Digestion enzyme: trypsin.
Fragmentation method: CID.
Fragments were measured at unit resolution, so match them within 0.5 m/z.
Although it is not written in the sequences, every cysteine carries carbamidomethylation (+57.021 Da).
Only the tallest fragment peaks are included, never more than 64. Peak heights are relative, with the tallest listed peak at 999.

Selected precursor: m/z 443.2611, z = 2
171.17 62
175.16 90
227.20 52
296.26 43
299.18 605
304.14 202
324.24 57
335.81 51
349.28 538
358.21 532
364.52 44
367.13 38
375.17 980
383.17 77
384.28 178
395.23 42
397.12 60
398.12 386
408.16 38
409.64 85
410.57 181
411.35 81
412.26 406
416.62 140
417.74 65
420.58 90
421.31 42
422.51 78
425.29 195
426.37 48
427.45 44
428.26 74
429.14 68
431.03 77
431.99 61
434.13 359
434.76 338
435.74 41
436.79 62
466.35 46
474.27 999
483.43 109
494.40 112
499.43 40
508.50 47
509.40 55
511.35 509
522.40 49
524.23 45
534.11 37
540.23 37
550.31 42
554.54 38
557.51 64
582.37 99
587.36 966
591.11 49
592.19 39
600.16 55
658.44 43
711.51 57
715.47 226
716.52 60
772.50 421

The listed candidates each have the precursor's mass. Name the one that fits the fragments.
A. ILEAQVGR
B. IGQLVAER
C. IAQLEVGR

B.

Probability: 99%
Annotated peaks:
  474.27 y4
  375.17 y3
  587.36 y5
  299.18 b3
  358.21 y6²⁺ or y3-NH3
  511.35 b5
  772.50 y7
  412.26 b4
  434.13 p-H2O²⁺
  715.47 y6
  304.14 y2
  384.28 a4
  494.40 b5-NH3
  582.37 b6
  175.16 y1
  171.17 b2
  716.52 y6 M+1
  711.51 b7
  395.23 b4-NH3